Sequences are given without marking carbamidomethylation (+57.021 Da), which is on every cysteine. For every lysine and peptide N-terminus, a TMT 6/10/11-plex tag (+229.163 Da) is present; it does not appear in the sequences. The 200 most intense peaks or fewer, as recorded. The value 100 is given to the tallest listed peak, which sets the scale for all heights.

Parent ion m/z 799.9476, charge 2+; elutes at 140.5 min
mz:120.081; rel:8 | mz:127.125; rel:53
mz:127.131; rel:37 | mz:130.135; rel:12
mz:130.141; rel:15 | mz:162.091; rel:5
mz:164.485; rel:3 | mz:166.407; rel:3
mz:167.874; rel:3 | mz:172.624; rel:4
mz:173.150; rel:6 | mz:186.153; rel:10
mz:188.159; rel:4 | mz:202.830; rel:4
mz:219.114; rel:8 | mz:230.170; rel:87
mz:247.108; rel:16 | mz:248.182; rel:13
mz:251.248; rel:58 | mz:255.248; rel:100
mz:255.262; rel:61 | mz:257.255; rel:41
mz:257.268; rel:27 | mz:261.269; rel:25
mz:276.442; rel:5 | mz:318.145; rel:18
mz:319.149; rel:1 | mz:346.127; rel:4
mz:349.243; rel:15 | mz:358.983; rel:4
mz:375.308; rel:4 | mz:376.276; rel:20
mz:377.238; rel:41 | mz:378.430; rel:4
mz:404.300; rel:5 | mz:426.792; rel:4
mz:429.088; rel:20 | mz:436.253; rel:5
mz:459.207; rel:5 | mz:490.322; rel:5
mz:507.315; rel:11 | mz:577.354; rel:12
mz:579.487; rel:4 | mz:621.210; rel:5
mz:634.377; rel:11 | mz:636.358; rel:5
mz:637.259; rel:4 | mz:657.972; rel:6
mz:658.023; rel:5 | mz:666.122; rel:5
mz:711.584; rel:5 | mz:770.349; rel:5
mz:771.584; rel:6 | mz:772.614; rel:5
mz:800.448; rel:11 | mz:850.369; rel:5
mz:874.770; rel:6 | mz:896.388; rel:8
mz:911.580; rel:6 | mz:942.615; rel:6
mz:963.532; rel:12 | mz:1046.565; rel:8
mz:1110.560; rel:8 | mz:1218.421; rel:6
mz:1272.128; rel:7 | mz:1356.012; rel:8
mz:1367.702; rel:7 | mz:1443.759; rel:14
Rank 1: FLSGITDEMK
Estimated probability: 99%
Not ruled out: n/a
Mods: only the fixed ones
Formula: C66[13C]8H121N13[15N]2O21S
Calculated mass: 1597.8791 Da
Precursor mass error: +1.0 ppm
Intensity explained: 36%
Cleavages seen: 7 of 9
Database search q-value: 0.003
Taxon: Cyprinodon variegatus
Fragment assignments:
immonium F 120.081
reporter ion 127.125
reporter ion 127.131
reporter ion 130.135
reporter ion 130.141
whole tag 230.170
a1 349.243
y1 376.276
b1 377.238
b2 490.322
y2 507.315
b3 577.354
b4 634.377
y3 636.358
b7 963.532

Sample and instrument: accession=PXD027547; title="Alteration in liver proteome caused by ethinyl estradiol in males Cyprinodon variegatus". The sample under study is from Cyprinodon variegatus. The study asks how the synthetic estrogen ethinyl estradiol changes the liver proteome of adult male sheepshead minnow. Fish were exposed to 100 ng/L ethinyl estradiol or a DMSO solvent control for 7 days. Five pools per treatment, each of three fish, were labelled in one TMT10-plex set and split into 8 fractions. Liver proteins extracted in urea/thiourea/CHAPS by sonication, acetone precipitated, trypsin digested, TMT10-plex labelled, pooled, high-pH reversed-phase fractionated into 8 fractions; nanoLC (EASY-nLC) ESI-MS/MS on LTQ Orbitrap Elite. Recorded for this sample: run type: fraction series; material: liver; sex: male; TMT mix: 5 ethinyl estradiol 100 ng/L pools and 5 solvent control (DMSO) pools; time: 7 days exposure. Protease: trypsin. The peptides were measured on LTQ Orbitrap Elite.